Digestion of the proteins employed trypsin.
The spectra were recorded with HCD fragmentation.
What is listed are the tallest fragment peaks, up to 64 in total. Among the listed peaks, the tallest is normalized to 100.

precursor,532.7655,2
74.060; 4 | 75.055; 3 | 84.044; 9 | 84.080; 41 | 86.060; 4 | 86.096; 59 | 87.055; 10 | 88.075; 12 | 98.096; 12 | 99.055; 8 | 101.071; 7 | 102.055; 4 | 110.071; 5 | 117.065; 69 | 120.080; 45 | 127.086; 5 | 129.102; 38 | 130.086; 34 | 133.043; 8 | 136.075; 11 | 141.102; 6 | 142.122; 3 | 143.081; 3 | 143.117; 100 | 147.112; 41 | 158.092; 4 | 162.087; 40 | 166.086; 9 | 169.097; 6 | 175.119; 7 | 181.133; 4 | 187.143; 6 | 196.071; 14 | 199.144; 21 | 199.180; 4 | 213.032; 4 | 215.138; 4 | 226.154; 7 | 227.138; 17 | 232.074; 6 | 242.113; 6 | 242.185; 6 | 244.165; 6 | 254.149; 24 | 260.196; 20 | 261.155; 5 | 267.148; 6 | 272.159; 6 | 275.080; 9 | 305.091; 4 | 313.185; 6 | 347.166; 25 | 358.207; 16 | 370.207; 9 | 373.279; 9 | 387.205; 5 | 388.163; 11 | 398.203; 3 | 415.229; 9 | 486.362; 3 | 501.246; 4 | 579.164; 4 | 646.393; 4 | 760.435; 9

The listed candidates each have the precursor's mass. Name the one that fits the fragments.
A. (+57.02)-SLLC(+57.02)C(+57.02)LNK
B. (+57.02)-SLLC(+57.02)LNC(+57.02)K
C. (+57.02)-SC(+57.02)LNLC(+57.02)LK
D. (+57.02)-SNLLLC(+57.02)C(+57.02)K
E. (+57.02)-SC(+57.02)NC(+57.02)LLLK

The answer is E.

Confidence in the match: 90%
Fragment matches: a1 at 117.065; imm(L/I) at 86.096; imm(K-17) at 84.080; y1 at 147.112; y1-18 at 129.102; y1-17 at 130.086; y2 at 260.196; internal-NC(+57.02)L at 388.163; imm(N) at 87.055; y6 at 760.435; y3 at 373.279; imm(C(cam)) at 133.043; y2-18 at 242.185; internal-C(+57.02)LL at 387.205; y5 at 646.393; internal-NC(+57.02)LL at 501.246; b4 at 579.164; b2 at 305.091; y4 at 486.362